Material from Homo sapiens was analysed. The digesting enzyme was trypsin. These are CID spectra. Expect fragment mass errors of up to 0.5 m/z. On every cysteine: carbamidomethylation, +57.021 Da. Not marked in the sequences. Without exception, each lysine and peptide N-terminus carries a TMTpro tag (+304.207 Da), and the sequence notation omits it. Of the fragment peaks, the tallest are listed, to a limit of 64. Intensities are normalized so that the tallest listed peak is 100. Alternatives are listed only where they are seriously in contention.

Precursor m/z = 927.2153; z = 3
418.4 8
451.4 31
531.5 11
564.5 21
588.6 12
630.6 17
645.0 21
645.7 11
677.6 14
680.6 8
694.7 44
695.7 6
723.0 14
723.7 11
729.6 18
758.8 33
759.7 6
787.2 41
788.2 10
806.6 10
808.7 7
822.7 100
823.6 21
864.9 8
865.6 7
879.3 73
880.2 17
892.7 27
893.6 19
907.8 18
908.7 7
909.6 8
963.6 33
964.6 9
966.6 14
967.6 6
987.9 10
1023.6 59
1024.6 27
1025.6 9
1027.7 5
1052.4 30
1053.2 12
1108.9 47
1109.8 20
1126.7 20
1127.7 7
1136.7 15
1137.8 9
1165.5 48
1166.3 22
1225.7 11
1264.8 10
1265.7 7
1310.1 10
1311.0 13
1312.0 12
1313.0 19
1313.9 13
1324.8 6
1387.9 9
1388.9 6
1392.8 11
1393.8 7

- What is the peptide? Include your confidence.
  QKYFLVGAGAIGCELLK (0.99)

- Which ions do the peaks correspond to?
  y1 451.4 | y2 564.5 | b4^2 588.6 | b5^2 645.0 | y3 677.6 | b6^2 694.7 | b7^2 723.0 | b8^2 758.8 | b9^2 787.2 | y4 806.6 | b10^2 822.7 | b11^2 879.3 | b12^2 907.8 | y5 966.6 | y5 M+1 967.6 | b13^2 987.9 | y6 1023.6 | y6 M+1 1024.6 | b14^2 1052.4 | b15^2 1108.9 | y7 1136.7 | y7 M+1 1137.8 | b16^2 1165.5 | y9 1264.8 | y9 M+1 1265.7 | b6 1387.9 | b6 M+1 1388.9 | y11 1392.8 | y11 M+1 1393.8